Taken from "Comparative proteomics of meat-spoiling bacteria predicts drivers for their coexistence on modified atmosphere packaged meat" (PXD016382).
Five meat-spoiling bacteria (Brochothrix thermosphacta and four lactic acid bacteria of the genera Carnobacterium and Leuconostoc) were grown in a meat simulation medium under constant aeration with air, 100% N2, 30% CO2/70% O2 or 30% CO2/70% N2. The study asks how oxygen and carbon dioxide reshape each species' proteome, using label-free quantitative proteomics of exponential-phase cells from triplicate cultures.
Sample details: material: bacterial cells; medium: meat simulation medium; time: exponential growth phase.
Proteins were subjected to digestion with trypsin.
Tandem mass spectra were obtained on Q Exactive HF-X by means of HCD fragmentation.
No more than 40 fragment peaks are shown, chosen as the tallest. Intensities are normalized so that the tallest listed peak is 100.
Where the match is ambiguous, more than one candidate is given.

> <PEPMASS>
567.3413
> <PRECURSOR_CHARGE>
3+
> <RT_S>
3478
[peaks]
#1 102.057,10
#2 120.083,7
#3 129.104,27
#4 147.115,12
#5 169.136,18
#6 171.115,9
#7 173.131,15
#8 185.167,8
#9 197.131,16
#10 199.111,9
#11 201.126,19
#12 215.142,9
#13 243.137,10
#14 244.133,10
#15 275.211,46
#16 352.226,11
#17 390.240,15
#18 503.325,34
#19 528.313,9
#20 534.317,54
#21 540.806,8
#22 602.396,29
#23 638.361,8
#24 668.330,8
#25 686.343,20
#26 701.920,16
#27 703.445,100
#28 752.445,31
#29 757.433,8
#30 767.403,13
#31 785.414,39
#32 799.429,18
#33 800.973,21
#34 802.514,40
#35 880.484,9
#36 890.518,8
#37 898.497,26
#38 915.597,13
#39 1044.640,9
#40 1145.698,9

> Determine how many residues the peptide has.
16 residues in total.

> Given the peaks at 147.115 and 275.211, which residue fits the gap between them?
Observed difference: 128.096. Matching residue: lysine (K). Residue mass: 128.095.

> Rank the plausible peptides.
VPTGSLTELVTVLDKK
Reliability: 0.99
Also possible: none

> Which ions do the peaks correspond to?
147.115 → y1
275.211 → y2
390.240 → y3
503.325 → y4
602.396 → y5
703.445 → y6
352.226 → y6²⁺
802.514 → y7
915.597 → y8
1044.640 → y9
1145.698 → y10
701.920 → y13²⁺
752.445 → y14²⁺
800.973 → y15²⁺
534.317 → y15³⁺
197.131 → b2
785.414 → b8
898.497 → b9
129.104 → y1-H2O
638.361 → b7-H2O
767.403 → b8-H2O
880.484 → b9-H2O
169.136 → a2
171.115 → int(PT-CO)
173.131 → int(SL-CO)
199.111 → int(PT)
201.126 → int(SL)
215.142 → int(LT)
243.137 → int(EL)
244.133 → int(DK)
102.057 → E immonium